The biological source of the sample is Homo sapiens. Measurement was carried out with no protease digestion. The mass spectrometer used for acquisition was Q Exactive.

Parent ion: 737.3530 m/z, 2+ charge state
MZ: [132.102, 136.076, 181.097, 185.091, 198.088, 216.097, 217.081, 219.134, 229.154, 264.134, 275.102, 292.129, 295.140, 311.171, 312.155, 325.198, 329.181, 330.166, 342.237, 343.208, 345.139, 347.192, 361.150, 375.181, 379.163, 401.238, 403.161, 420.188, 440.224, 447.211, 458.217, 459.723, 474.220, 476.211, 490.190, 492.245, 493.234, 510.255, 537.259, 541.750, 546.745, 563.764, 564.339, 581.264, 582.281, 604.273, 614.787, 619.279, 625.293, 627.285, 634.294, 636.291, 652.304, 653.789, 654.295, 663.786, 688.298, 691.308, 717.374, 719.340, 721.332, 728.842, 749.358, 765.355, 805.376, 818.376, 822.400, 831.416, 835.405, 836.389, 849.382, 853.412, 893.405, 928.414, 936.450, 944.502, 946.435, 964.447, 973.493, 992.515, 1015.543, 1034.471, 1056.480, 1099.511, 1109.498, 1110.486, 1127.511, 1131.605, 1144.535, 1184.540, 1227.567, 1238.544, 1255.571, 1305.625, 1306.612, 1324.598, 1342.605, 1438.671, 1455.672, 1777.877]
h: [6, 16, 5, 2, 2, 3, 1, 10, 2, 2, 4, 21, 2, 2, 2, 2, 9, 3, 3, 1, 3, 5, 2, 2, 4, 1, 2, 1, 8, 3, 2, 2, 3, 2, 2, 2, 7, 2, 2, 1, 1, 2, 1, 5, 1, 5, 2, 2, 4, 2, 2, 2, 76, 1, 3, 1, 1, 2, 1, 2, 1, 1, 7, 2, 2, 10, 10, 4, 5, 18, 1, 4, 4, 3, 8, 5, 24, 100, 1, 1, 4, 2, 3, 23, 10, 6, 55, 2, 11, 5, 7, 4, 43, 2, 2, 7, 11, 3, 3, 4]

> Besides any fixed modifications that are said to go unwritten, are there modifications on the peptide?
No modifications to list.

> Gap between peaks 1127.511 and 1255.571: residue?
The residue mass of glutamine (Q) is 128.059, which matches the gap of 128.060.

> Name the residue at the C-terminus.
L/I = leucine or isoleucine.

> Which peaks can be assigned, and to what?
132.102 is y1, 219.134 is y2, 347.192 is y3, 510.255 is y4, 822.400 is y7, 1034.471 is y9, 325.198 is b3, 440.224 is b4, 652.304 is b6, 749.358 is b7, 375.181 is b7(2+), 836.389 is b8, 964.447 is b9, 1127.511 is b10, 1255.571 is b11, 1342.605 is b12, 329.181 is y3-H2O, 330.166 is y3-NH3, 492.245 is y4-H2O, 805.376 is y7-NH3, 634.294 is b6-H2O, 818.376 is b8-H2O, 946.435 is b9-H2O, 1109.498 is b10-H2O, 1110.486 is b10-NH3, 1238.544 is b11-NH3, 619.279 is b11-H2O(2+), 1324.598 is b12-H2O, 936.450 is a9, 1099.511 is a10, 1227.567 is a11, 728.842 is precursor-NH3(2+), 185.091 is internal PS, 198.088 is internal SQ-H2O, 216.097 is internal SQ, 264.134 is internal QY-CO, 292.129 is internal QY, 361.150 is internal SQY-H2O, 379.163 is internal SQY, 420.188 is internal QYQ, 476.211 is internal PSQY, 581.264 is internal PRDPD, 604.273 is internal PSQYQ, 688.298 is internal PDPSQY, 691.308 is internal PSQYQS, 136.076 is imm. Y

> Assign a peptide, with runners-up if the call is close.
APRDPDPSQYQSL (prob. 0.99)

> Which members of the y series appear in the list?
y1, y2, y3, y4, y7 and y9.